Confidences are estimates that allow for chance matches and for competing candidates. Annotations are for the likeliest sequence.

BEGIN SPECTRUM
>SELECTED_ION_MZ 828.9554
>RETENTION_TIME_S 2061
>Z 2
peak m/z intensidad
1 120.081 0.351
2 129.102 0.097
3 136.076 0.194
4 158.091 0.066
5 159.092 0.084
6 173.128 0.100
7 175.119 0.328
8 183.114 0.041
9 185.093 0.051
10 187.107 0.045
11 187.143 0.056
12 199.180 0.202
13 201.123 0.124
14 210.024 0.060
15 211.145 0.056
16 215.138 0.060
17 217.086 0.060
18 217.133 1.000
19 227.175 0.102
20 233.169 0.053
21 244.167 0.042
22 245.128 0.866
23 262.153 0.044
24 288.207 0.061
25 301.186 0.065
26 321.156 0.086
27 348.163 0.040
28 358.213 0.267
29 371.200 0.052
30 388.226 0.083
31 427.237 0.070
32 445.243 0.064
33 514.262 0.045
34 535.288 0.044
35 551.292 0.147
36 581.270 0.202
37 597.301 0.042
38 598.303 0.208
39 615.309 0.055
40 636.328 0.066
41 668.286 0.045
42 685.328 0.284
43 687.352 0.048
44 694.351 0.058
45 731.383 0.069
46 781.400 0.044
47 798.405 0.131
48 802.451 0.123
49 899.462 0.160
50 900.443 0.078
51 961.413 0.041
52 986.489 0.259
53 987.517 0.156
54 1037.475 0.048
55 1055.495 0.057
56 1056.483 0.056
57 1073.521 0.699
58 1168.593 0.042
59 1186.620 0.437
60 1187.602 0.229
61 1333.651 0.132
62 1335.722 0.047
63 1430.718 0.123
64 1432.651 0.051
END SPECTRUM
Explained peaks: y1 +R (175.119) | y4 +PYY (598.303) | y5 +S (685.328) | y6 +I (798.405) | y7 +T (899.462) | y8 +S (986.489) | y9 +S (1073.521) | y10 +L (1186.620) | y12 +PF (1430.718) | b2 +LL (227.175) | y1-NH3 (158.091) | y2-NH3 (321.156) | y4-NH3 (581.270) | y9-NH3 (1056.483) | y10-H2O (1168.593) | a2 (199.180) | internal LS-CO (173.128) | internal LS-H2O (183.114) | internal SP (185.093) | internal TI-CO (187.143) | internal LS (201.123) | internal LP (211.145) | internal TI (215.138) | internal PF-CO (217.133) | internal PF (245.128) | internal LPF (358.213) | internal PFLS (445.243) | imm. F (120.081) | imm. Y (136.076)
Possible peptides: {"LLPFLSSTISPYYR": 0.99}
Modifications: none; Elemental formula: C80H121N17O21; Matched intensity: 73%; Bonds covered: 9 of 13; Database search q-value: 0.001; From protein: Alpha-crystallin A chain (Cryaa, P24622); Position in protein: 36-49; Species: Mus musculus; Specificity: one end was not made by the enzyme; Residues the ladder does not order: P3-F4, P11-Y13

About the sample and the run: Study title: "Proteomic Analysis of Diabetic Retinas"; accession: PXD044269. The sample originates from Mus musculus. The proteins had been digested by trypsin. Fragmentation by HCD; spectra measured on LTQ Orbitrap Velos.